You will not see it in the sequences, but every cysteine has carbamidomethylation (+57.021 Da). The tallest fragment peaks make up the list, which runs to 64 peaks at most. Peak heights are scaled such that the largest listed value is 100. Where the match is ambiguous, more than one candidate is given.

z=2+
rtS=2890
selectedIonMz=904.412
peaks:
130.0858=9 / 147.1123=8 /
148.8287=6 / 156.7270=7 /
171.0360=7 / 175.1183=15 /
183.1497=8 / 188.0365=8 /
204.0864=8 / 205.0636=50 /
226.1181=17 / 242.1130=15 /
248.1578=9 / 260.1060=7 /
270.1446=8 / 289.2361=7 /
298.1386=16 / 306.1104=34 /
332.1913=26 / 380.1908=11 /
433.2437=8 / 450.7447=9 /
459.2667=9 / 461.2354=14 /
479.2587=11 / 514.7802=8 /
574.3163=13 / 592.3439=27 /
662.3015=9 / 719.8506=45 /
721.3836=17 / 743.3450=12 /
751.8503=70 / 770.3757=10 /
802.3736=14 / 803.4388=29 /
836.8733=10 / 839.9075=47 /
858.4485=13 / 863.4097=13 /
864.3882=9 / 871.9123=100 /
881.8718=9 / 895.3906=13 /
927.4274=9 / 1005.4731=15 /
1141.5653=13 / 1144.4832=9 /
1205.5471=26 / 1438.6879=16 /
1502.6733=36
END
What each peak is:
y1+: 147.1123
y3+: 332.1913
y4+: 461.2354
y5+: 574.3163
y6+: 721.3836
y7+: 858.4485
y8+: 1005.4731
y10+: 1205.5471
y13+: 1502.6733
y13++: 751.8503
y14++: 802.3736
b2+: 205.0636
b3+: 306.1104
y1-NH3+: 130.0858
y10-CH4SO+: 1141.5653
y13-CH4SO+: 1438.6879
y13-CH4SO++: 719.8506
y13-NH3++: 743.3450
y14-CH4SO++: 770.3757
b3-CH4SO+: 242.1130
parent-H2O++: 895.3906
int(TPA): 270.1446
int(PAE): 298.1386
Possible peptides:
  GM[Oxidation]TPAEAEM[Oxidation]HFLENAK (90%)
Modifications: oxidation on M2 and oxidation on M9
Monoisotopic mass: 1806.7917 Da
Share of listed intensity explained: 54%
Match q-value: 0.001
Precursor neutral mass: 1806.809 Da

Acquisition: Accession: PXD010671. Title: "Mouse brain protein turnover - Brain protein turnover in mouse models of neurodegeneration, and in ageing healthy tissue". Organism of origin: Mus musculus. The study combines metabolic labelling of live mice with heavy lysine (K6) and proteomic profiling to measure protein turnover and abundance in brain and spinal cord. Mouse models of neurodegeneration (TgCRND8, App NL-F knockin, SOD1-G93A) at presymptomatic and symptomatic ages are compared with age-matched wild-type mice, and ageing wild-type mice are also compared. Sample conditions: medium: heavy lysine (13C6-lysine) diet. Protease for the digest: trypsin. Mass spectrometer Q Exactive, fragmentation HCD.